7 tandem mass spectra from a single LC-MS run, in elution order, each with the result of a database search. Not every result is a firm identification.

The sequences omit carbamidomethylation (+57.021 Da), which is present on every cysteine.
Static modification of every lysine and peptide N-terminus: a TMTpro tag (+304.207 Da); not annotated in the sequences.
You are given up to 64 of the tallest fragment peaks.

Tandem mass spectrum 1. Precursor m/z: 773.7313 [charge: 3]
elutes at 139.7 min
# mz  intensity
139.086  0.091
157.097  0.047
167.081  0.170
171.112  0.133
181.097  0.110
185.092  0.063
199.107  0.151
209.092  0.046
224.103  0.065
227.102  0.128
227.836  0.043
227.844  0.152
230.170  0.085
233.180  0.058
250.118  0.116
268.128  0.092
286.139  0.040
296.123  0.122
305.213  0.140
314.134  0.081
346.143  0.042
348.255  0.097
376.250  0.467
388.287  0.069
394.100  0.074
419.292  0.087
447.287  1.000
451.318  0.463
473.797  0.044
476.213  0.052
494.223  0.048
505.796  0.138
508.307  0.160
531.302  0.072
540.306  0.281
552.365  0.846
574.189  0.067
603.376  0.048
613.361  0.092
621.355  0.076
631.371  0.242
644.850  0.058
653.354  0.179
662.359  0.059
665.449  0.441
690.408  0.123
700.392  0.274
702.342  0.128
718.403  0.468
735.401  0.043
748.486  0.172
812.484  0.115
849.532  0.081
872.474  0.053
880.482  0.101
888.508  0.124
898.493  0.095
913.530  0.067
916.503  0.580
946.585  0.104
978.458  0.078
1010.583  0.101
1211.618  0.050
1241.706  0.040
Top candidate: AAPSSPTPES[Phospho]PTM[Oxidation]LTK
Certainty: 99%
Competing matches: none close
Matched peaks:
y1 451.318
y2 552.365
y3 665.449
y4 812.484
y5 913.530
y6 1010.583
y6++ 505.796
y9++ 702.342
b1 376.250
b2 447.287
b4 631.371
b5 718.403
b7 916.503
y4-CH4SO 748.486
y5-CH4SO 849.532
y6-CH4SO 946.585
y6-CH4SO++ 473.797
y7-H3PO4++ 540.306
y9-H3PO4++ 653.354
b4-H2O 613.361
b5-H2O 700.392
b7-H2O 898.493
b10-H3PO4 1211.618
a1 348.255
a2 419.292
a4 603.376
a5 690.408
a7 888.508
int PS-CO 157.097
int PS-H2O 167.081
int PT-CO 171.112
int PT-H2O 181.097
int PS 185.092
int PT 199.107
int PE-H2O 209.092
int PE 227.102
int SPT-H2O 268.128
int SPT 286.139
int PTM[Oxidation] 346.143
int PES[Phospho] 394.100
tag ion 305.213

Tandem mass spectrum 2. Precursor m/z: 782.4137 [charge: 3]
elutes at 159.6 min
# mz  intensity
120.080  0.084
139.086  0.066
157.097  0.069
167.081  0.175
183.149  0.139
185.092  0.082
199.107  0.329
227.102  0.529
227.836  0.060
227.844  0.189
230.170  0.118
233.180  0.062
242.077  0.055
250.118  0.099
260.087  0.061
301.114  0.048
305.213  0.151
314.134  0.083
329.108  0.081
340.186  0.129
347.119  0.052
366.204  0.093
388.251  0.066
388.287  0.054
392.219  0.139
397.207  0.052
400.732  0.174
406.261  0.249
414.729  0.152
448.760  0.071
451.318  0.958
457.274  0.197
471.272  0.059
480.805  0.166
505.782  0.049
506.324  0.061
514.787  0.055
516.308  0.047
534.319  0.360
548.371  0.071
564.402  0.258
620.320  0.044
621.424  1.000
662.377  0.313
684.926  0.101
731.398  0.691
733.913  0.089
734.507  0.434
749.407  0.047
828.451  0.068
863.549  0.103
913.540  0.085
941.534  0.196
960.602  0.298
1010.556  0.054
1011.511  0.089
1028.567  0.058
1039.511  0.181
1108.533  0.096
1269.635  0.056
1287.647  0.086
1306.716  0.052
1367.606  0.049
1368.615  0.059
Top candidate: TQQS[Phospho]PISNGSPELGIK selected as M+1
Certainty: 90%
Competing matches: none close
Matched peaks:
y1 451.318
y2 564.402
y3 621.424
y4 734.507
y5 863.549
y6 960.602
y6++ 480.805
b1 406.261
b2 534.319
b3 662.377
b6 1039.511
b2-H2O 516.308
b4-H3PO4 731.398
b5-H3PO4 828.451
b6-H3PO4 941.534
b7-H3PO4 1028.567
b7-H2O 1108.533
b10-NH3 1367.606
a2 506.324
a6 1011.511
int SP-CO 157.097
int SP-H2O 167.081
int SP 185.092
int PE-CO 199.107
int PE 227.102
int SPE 314.134
int PEL 340.186
int PELG 397.207
tag ion 305.213
b10-NH3 isotope 1368.615

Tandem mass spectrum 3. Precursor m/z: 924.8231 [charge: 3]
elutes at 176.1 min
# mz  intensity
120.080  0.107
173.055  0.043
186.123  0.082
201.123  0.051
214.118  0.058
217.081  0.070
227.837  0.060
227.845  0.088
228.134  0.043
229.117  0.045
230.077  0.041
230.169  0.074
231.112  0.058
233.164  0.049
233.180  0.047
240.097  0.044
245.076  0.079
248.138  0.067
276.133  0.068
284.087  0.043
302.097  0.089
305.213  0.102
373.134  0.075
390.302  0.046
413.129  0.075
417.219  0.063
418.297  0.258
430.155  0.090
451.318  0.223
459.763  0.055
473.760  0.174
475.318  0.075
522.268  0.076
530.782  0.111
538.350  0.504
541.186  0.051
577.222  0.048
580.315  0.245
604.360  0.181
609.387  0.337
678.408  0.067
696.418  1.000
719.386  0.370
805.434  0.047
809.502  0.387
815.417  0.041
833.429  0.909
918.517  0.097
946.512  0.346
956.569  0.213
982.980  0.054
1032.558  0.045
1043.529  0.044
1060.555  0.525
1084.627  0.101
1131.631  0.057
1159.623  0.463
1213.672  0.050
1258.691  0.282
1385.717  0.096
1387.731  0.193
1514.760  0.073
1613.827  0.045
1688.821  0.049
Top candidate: LGEDNINVVEGN[Deamidated]EQFISASK
Certainty: 95%
Competing matches: none close
Matched peaks:
y1 451.318
y2 538.350
y3 609.387
y4 696.418
y5 809.502
y6 956.569
y7 1084.627
y8 1213.672
y10 1385.717
y11 1514.760
y12 1613.827
b1 418.297
b2 475.318
b3 604.360
b4 719.386
b5 833.429
b6 946.512
b7 1060.555
b8 1159.623
b9 1258.691
b10 1387.731
b13 1688.821
y4-H2O 678.408
b5-H2O 815.417
b7-NH3 1043.529
a1 390.302
a5 805.434
a6 918.517
a7 1032.558
a8 1131.631
int GN[Deamidated] 173.055
int NV-CO 186.123
int IS 201.123
int NV 214.118
int ED-CO 217.081
int NI 228.134
int VE 229.117
int DN 230.077
int ED 245.076
int QF-CO 248.138
int QF 276.133
int GED-H2O 284.087
int GED 302.097
int N[Deamidated]EQ 373.134
int GN[Deamidated]EQ 430.155
imm F 120.080
tag ion 305.213

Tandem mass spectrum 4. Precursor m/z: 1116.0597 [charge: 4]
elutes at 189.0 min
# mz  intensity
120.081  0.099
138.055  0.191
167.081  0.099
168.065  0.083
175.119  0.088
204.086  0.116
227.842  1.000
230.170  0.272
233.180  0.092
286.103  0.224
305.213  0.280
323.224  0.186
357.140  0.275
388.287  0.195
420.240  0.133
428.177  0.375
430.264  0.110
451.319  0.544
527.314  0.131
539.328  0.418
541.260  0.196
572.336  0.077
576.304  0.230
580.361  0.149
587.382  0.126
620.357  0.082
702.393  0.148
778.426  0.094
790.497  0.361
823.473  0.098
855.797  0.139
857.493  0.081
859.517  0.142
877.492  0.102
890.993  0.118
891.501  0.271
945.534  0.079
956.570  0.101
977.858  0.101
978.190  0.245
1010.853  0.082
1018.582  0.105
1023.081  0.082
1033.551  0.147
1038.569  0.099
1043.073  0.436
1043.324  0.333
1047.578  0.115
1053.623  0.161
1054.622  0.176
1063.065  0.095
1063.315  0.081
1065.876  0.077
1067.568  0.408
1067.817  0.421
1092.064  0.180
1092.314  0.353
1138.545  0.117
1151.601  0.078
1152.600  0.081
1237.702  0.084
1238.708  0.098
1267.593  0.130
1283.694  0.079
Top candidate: DSISAVSSEKVS[Phospho]PSKS[Phospho]PSLS[Phospho]PSPPS[Phospho]PLEK
Certainty: 30%
Competing matches: DSISAVS[Phospho]SEKVS[Phospho]PSKS[Phospho]PSLSPSPPS[Phospho]PLEK (10%); DSISAVSSEKVS[Phospho]PS[Phospho]KSPSLS[Phospho]PSPPS[Phospho]PLEK (10%); DSISAVS[Phospho]SEKVSPS[Phospho]KS[Phospho]PSLSPSPPS[Phospho]PLEK (5%); none of these (45%)
These differ only in where the modification sits.
Matched peaks (first sequence):
y1 451.319
y2 580.361
y4 790.497
y7 1151.601
y7++ 576.304
b1 420.240
b3 620.357
b5 778.426
b6 877.492
y5-H3PO4 859.517
y5-H3PO4++ 430.264
y6-H3PO4 956.570
y7-H3PO4 1053.623
y7-H3PO4++ 527.314
y9-H3PO4 1237.702
b8-H2O 1033.551
b12-H3PO4++ 890.993
tag ion 305.213
y7-H3PO4 isotope 1054.622
y7 isotope 1152.600
y9-H3PO4 isotope 1238.708

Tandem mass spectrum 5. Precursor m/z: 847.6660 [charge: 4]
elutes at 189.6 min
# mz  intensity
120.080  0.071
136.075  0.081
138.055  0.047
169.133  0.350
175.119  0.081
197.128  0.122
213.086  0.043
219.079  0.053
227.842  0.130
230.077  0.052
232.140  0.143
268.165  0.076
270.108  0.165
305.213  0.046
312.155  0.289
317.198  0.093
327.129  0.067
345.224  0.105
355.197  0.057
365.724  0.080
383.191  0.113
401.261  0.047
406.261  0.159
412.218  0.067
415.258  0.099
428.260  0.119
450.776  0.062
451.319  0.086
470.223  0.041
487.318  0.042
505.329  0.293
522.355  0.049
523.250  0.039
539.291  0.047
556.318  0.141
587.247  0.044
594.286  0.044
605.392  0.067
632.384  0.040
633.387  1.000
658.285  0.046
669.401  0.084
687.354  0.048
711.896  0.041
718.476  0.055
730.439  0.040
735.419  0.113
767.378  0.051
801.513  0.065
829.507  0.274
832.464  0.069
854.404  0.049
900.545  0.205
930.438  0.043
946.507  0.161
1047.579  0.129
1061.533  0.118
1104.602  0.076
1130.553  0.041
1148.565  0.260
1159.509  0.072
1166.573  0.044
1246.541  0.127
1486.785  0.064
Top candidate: TVQPVAM[Oxidation]GPDGLPVDASSVSN[Deamidated]NYIQT[Phospho]LGR
Certainty: 85%
Competing matches: none of these (15%)
Matched peaks:
y1 175.119
y2 232.140
y3 345.224
y6 767.378
y7 930.438
y9 1159.509
y10 1246.541
b1 406.261
b2 505.329
b3 633.387
b4 730.439
b5 829.507
b6 900.545
b7 1047.579
b8 1104.602
b12 1486.785
y4-H3PO4 428.260
y5-H3PO4 556.318
y6-H3PO4 669.401
y7-H3PO4 832.464
y8-H3PO4 946.507
y9-H3PO4 1061.533
y10-H3PO4 1148.565
b2-H2O 487.318
a3 605.392
a5 801.513
int PV-CO 169.133
int PV 197.128
int PD 213.086
int AM[Oxidation] 219.079
int N[Deamidated]N 230.077
int PVA 268.165
int GPD 270.108
int PVD 312.155
int GPDG 327.129
int PDGL 383.191
int PVDAS 470.223
imm Y 136.075
tag ion 305.213

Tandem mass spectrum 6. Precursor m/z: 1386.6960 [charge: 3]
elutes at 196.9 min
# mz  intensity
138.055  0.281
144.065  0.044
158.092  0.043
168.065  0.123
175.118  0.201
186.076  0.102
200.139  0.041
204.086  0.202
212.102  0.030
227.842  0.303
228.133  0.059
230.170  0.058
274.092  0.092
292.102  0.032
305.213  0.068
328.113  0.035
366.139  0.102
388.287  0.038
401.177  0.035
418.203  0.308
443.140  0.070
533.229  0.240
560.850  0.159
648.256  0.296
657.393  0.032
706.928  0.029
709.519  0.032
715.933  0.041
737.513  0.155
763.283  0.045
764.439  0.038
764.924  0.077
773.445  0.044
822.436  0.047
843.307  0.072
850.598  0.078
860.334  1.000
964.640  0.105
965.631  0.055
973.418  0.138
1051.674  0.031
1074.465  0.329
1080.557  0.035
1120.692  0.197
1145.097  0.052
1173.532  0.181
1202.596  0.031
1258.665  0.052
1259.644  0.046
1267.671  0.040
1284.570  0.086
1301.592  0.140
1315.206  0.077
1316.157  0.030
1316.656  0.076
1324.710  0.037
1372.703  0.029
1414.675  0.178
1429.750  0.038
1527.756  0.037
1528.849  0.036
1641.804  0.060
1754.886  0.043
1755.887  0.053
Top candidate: KINSS[Phospho]PNVN[Deamidated]TTASGVEDLNIIQVTIPDDDNER
Certainty: 90%
Competing matches: none close
Matched peaks:
y1 175.118
y3 418.203
y4 533.229
y5 648.256
y6 763.283
y7 860.334
y8 973.418
y9 1074.465
y10 1173.532
y11 1301.592
y12 1414.675
y13 1527.756
y14 1641.804
y15 1754.886
b1 737.513
b2 850.598
b3 964.640
b4 1051.674
b8++ 764.924
b9++ 822.436
b15++ 1080.557
b17++ 1202.596
b19++ 1316.157
b20++ 1372.703
y1-NH3 158.092
y3-NH3 401.177
y7-NH3 843.307
y11-NH3 1284.570
b5-H3PO4 1120.692
b5-H3PO4++ 560.850
b8-H3PO4++ 715.933
b9-H3PO4++ 773.445
a1 709.519
int IN-CO 200.139
int PN 212.102
int IN 228.133
int PDD 328.113
int PDDD 443.140
tag ion 305.213
b19++ isotope 1316.656
y15 isotope 1755.887

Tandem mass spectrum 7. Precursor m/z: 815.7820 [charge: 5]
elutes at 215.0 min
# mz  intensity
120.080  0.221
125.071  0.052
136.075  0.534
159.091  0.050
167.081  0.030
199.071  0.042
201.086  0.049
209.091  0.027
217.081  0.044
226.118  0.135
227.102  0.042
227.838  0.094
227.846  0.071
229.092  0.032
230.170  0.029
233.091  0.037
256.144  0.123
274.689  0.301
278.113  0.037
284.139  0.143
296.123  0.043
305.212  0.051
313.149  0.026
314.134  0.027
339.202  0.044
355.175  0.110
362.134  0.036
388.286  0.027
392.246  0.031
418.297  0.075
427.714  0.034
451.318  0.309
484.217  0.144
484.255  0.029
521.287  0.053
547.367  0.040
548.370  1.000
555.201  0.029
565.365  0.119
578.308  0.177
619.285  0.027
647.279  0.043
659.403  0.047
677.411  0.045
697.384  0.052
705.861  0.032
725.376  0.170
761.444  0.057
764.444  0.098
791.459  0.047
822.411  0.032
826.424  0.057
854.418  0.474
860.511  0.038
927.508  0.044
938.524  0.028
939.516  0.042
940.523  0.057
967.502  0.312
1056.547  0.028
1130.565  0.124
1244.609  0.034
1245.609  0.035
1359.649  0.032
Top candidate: SEGFELYNNSTQN[Deamidated]GS[Phospho]PESPQLPWAEYSEPK
Certainty: 45%
Competing matches: SEGFELYNN[Deamidated]STQNGS[Phospho]PESPQLPWAEYSEPK (20%); SEGFELYNNSTQNGS[Phospho]PESPQLPWAEYSEPK selected as M+1 (5%); SEGFELYNNSTQNGSPES[Phospho]PQLPWAEYSEPK selected as M+1 (5%); none of these (25%)
Matched peaks (first sequence):
y1 451.318
y2 548.370
y2++ 274.689
y3 677.411
y4 764.444
y5 927.508
y6 1056.547
y9++ 705.861
b1 392.246
b2 521.287
b3 578.308
b4 725.376
b5 854.418
b6 967.502
b7 1130.565
b8 1244.609
y3-H2O 659.403
a4 697.384
a5 826.424
int ES-H2O 199.071
int AE 201.086
int PE-H2O 209.091
int ES 217.081
int PQ 226.118
int PE 227.102
int NN 229.092
int PW-CO 256.144
int YN 278.113
int PW 284.139
int PES-H2O 296.123
int SPQ 313.149
int PES 314.134
int PQL 339.202
int PWA 355.175
int PWAE 484.217
int PWAEY 647.279
imm F 120.080
imm Y 136.075
imm W 159.091
tag ion 305.212
b8 isotope 1245.609

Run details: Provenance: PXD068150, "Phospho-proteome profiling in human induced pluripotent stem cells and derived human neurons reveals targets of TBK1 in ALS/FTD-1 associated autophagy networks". Organism: Homo sapiens. Sample conditions: method: TMTpro 18-plex, Orbitrap HCD MS2. The proteins were cleaved with trypsin. Which fragmentation method? HCD.